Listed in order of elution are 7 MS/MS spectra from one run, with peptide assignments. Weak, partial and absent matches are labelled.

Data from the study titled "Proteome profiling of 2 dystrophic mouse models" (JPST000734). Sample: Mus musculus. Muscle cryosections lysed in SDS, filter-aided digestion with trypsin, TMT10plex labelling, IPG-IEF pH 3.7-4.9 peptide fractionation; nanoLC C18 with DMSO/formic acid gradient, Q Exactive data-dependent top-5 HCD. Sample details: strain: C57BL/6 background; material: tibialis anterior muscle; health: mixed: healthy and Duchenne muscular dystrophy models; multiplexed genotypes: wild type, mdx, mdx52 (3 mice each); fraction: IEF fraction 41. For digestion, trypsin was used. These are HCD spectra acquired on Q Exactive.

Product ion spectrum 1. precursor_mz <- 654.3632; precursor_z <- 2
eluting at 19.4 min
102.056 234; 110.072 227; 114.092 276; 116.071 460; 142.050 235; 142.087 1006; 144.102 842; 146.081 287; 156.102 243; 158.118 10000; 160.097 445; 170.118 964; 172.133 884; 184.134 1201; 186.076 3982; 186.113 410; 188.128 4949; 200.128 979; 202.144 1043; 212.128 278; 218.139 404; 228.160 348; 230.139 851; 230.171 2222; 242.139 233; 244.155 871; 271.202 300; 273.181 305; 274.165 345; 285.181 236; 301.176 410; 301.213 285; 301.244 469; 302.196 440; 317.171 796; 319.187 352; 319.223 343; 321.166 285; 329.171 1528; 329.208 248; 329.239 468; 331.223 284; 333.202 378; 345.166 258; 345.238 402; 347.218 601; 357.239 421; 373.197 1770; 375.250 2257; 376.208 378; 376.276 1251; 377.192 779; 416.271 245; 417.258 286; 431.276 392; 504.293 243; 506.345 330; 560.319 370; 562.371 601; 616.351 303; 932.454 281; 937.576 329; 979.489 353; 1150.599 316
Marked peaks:
* 376.28 = y1
* 979.49 = y7
* 329.24 = b1
* 416.27 = b2
* 616.35 = b4
* 932.45 = b7
* 560.32 = y3-H2O
* 301.24 = a1
* 230.17 = tag ion
Peptide call: (+229.16)-VSAQ(+0.98)NSDK(+229.16)
P(correct): 30%
Other candidates: n/a

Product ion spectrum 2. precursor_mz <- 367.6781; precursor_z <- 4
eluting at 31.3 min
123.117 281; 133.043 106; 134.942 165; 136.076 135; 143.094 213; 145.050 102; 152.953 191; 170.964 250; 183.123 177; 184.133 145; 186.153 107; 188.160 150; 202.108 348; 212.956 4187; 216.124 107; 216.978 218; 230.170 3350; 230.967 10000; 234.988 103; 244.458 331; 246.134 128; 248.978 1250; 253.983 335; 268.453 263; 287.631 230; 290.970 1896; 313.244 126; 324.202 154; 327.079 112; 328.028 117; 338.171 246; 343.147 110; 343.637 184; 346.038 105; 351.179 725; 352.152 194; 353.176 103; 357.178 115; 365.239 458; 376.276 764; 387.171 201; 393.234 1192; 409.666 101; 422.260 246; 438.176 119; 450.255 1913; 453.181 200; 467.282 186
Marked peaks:
* 376.28 = y1
* 352.15 = y3²⁺
* 409.67 = y4²⁺
* 453.18 = y5²⁺
* 393.23 = b1
* 450.26 = b2
* 343.15 = y3-H2O²⁺
* 343.64 = y3-NH3²⁺
* 365.24 = a1
* 422.26 = a2
* 133.04 = imm C(cam)
* 136.08 = imm Y
* 230.17 = tag ion
Peptide call: (+229.16)-YGISDEC(+57.02)K(+229.16) with a calcium ion in place of two protons (+37.947 Da) (unlocalised)
P(correct): 90%
Other candidates: n/a

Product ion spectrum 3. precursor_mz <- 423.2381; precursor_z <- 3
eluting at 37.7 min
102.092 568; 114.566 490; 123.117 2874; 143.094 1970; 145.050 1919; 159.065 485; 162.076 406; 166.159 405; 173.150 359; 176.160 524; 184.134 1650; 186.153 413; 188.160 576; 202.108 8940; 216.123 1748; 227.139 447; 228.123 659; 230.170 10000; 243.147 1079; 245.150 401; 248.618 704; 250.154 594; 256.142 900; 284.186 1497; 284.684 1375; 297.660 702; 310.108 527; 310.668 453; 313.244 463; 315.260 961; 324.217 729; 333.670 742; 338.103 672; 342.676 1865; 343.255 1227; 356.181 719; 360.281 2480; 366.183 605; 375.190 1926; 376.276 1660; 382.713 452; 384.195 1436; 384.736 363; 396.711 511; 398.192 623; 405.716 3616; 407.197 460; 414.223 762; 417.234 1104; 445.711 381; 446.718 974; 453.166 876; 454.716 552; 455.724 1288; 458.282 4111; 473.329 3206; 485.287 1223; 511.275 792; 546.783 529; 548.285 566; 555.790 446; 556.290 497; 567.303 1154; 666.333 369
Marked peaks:
* 376.28 = y1
* 473.33 = y2
* 356.18 = y4²⁺
* 405.72 = y5²⁺
* 343.26 = b1
* 458.28 = b2
* 396.71 = y5-H2O²⁺
* 454.72 = y6-NH3²⁺
* 315.26 = a1
* 417.23 = precursor-H2O³⁺
* 338.10 = int(VAE(+37.95))
* 230.17 = tag ion
Peptide call: (+229.16)-LDVAEPK(+229.16) and a calcium ion in place of two protons (+37.947 Da), position not fixed by the fragments
P(correct): 90%
Other candidates: n/a

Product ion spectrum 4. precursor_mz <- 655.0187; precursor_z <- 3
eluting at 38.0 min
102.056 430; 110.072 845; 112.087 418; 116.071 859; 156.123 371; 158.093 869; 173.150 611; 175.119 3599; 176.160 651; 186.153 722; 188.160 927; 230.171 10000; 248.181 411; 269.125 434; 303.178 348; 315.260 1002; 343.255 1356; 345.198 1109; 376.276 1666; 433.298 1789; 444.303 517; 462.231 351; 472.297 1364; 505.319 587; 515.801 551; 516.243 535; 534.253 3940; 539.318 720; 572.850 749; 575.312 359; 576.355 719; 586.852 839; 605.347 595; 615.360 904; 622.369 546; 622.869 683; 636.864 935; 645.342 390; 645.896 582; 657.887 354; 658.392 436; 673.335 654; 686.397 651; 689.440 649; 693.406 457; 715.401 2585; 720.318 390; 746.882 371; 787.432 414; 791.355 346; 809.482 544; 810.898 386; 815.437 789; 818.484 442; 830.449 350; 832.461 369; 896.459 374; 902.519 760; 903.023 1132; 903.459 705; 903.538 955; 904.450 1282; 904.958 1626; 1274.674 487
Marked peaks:
* 175.12 = y1
* 534.25 = y4
* 720.32 = y6
* 791.36 = y7
* 810.90 = y12²⁺
* 343.26 = b1
* 472.30 = b2
* 615.36 = b3
* 686.40 = b4
* 815.44 = b5
* 586.85 = b6²⁺
* 622.37 = b7²⁺
* 657.89 = b8²⁺
* 715.40 = b9²⁺
* 830.45 = b11²⁺
* 158.09 = y1-NH3
* 516.24 = y4-H2O
* 315.26 = a1
* 444.30 = a2
* 102.06 = imm E
* 112.09 = imm R-NH3
* 230.17 = tag ion
* 622.87 = b7²⁺ iso1
* 658.39 = b8²⁺ iso1
Peptide call: (+229.16)-LEE(+14.02)AEK(+229.16)AADE(+14.02)SER
P(correct): 65%
Other candidates: (+229.16)-LEE(+14.02)AEK(+229.16)AADESE(+14.02)R (prob. 20%)

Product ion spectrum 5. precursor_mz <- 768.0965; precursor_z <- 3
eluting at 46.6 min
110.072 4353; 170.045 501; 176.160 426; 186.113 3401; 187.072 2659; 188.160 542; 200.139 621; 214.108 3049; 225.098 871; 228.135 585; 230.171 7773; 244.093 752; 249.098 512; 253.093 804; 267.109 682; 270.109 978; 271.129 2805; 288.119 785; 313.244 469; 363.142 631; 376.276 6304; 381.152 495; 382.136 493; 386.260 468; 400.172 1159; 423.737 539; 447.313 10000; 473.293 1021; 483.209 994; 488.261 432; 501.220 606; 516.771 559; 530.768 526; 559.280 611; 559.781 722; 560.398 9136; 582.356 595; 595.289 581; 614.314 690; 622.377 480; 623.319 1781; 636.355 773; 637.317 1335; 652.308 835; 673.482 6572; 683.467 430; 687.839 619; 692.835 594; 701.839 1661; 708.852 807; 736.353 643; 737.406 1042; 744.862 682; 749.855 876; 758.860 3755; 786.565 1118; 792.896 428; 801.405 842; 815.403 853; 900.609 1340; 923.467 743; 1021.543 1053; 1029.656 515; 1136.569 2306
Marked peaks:
* 376.28 = y1
* 447.31 = y2
* 560.40 = y3
* 673.48 = y4
* 786.57 = y5
* 900.61 = y6
* 1029.66 = y7
* 1021.54 = b6
* 1136.57 = b7
* 637.32 = b8²⁺
* 701.84 = b9²⁺
* 758.86 = b10²⁺
* 815.40 = b11²⁺
* 559.78 = b7-H2O²⁺
* 692.84 = b9-H2O²⁺
* 749.86 = b10-H2O²⁺
* 187.07 = int(GE)
* 200.14 = int(NI-CO)
* 225.10 = int(DH-CO)
* 228.14 = int(NI)
* 244.09 = int(EN)
* 249.10 = int(HE-H2O)
* 253.09 = int(DH)
* 267.11 = int(HE)
* 270.11 = int(GET-H2O)
* 288.12 = int(GET)
* 363.14 = int(HEN-H2O)
* 381.15 = int(HEN)
* 382.14 = int(DHE)
* 110.07 = imm H
* 230.17 = tag ion
Peptide call: (+229.16)-LGETYK(+100.02)DHENIIIAK(+229.16)
P(correct): 85%
Other candidates: n/a
Monoisotopic mass: 2301.2622 Da | Precursor mass error: +2.4 ppm | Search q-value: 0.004

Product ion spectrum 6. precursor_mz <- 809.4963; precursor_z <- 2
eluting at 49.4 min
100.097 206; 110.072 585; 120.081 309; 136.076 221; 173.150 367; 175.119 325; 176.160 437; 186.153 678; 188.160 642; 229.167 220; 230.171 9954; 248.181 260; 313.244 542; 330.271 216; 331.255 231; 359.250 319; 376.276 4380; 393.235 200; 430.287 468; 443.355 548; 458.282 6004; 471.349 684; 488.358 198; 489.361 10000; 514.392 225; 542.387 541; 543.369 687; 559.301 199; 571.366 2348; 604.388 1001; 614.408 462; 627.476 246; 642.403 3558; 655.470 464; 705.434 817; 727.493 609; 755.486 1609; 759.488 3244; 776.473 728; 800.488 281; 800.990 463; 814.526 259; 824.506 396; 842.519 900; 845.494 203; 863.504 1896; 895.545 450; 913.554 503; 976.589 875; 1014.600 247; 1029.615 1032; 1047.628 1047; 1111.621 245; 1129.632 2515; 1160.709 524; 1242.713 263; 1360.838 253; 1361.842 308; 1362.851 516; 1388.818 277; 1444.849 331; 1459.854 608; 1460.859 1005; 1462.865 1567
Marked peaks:
* 376.28 = y1
* 489.36 = y2
* 604.39 = y3
* 705.43 = y4
* 776.47 = y5
* 863.50 = y6
* 976.59 = y7
* 1047.63 = y8
* 1160.71 = y9
* 458.28 = b1
* 571.37 = b2
* 642.40 = b3
* 755.49 = b4
* 842.52 = b5
* 913.55 = b6
* 1014.60 = b7
* 1129.63 = b8
* 1242.71 = b9
* 359.25 = y1-NH3
* 471.35 = y2-H2O
* 845.49 = y6-H2O
* 1029.62 = y8-H2O
* 824.51 = b5-H2O
* 895.55 = b6-H2O
* 1111.62 = b8-H2O
* 430.29 = a1
* 543.37 = a2
* 614.41 = a3
* 727.49 = a4
* 814.53 = a5
* 800.49 = precursor-H2O²⁺
* 800.99 = precursor-NH3²⁺
* 230.17 = tag ion
Peptide call: (+229.16)-K(+100.02)IALSATDLK(+229.16)
P(correct): 90%
Other candidates: n/a
Monoisotopic mass: 1616.9755 Da | Precursor mass error: +1.6 ppm | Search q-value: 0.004

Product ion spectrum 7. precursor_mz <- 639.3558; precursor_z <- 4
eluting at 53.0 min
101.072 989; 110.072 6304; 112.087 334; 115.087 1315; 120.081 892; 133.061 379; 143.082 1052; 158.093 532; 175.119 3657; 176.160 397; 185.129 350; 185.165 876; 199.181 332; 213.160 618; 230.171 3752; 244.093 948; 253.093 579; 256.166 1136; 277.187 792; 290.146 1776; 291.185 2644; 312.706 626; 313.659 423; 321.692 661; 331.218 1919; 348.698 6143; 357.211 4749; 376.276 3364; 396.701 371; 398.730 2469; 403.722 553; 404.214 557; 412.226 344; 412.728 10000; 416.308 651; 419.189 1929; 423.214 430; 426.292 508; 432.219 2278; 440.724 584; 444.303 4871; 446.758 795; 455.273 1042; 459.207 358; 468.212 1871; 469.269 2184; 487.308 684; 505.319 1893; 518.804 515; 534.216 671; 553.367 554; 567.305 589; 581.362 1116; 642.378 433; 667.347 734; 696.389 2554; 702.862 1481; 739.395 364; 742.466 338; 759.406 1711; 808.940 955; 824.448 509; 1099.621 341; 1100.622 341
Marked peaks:
* 175.12 = y1
* 290.15 = y2
* 419.19 = y3
* 534.22 = y4
* 567.31 = y7²⁺
* 667.35 = y9²⁺
* 702.86 = y10²⁺
* 759.41 = y11²⁺
* 808.94 = y12²⁺
* 331.22 = b1
* 444.30 = b2
* 581.36 = b3
* 291.19 = b3²⁺
* 696.39 = b4
* 348.70 = b4²⁺
* 824.45 = b5
* 412.73 = b5²⁺
* 469.27 = b6²⁺
* 518.80 = b7²⁺
* 158.09 = y1-NH3
* 426.29 = b2-H2O
* 403.72 = b5-H2O²⁺
* 404.21 = b5-NH3²⁺
* 416.31 = a2
* 553.37 = a3
* 115.09 = int(AA-CO)
* 143.08 = int(AA)
* 185.13 = int(LA)
* 185.17 = int(LV-CO)
* 213.16 = int(LV)
* 244.09 = int(DQ)
* 253.09 = int(HD)
* 256.17 = int(LAA)
* 487.31 = int(EK(+229.16))
* 101.07 = imm Q
* 110.07 = imm H
* 112.09 = imm R-NH3
* 230.17 = tag ion
Peptide call: (+229.16)-TLHDQLVLAAEK(+229.16)LEDEDR as its M+1 isotope
P(correct): 99%
Other candidates: n/a
Monoisotopic mass: 2552.3852 Da | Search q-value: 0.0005